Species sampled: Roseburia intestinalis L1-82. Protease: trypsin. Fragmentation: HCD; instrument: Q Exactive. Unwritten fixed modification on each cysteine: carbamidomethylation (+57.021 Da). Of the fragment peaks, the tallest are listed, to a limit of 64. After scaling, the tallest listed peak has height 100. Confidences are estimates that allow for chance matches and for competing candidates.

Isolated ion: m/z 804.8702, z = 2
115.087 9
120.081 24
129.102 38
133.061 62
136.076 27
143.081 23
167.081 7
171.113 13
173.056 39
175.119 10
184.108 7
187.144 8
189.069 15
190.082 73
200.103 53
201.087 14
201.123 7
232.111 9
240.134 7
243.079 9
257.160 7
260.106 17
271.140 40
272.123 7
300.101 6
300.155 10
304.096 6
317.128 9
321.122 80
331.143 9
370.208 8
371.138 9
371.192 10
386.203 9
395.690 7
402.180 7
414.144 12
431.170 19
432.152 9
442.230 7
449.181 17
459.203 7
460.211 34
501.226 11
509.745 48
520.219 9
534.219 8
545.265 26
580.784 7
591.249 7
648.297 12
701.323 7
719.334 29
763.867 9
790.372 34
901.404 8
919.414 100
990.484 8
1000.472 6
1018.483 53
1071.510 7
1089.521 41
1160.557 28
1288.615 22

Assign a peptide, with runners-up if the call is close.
{"KQEDFAAEVAAQMGN": "secure"}

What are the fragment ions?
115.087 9 int(AA-CO)
120.081 24 imm F
129.102 38 ?
133.061 62 y1
136.076 27 ?
143.081 23 int(AA)
167.081 7 ?
171.113 13 int(VA)
173.056 39 y2-NH3
175.119 10 ?
184.108 7 ?
187.144 8 ?
189.069 15 int(MG)
190.082 73 y2
200.103 53 int(AQ)
201.087 14 int(AE)
201.123 7 ?
232.111 9 int(QM-CO)
240.134 7 b2-NH3
243.079 9 ?
257.160 7 b2
260.106 17 int(QM)
271.140 40 int(AAQ)
272.123 7 int(AAE)
300.101 6 ?
300.155 10 int(AEV)
304.096 6 y3-NH3
317.128 9 int(QMG)
321.122 80 y3
331.143 9 int(AQM)
370.208 8 int(VAAQ)
371.138 9 ?
371.192 10 int(AAEV)
386.203 9 b3
395.690 7 b7 2+
402.180 7 int(AAQM)
414.144 12 ?
431.170 19 y4-H2O
432.152 9 y4-NH3
442.230 7 ?
449.181 17 y4
459.203 7 ?
460.211 34 b8 2+
501.226 11 b4
509.745 48 b9 2+
520.219 9 y5
534.219 8 ?
545.265 26 b10 2+
580.784 7 b11 2+
591.249 7 ?
648.297 12 b5
701.323 7 b6-H2O
719.334 29 b6
763.867 9 ?
790.372 34 b7
901.404 8 b8-H2O
919.414 100 b8
990.484 8 a9
1000.472 6 b9-H2O
1018.483 53 b9
1071.510 7 b10-H2O
1089.521 41 b10
1160.557 28 b11
1288.615 22 b12

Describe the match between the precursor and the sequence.
Error in ppm: +0.5 (calculated m/z 804.8698).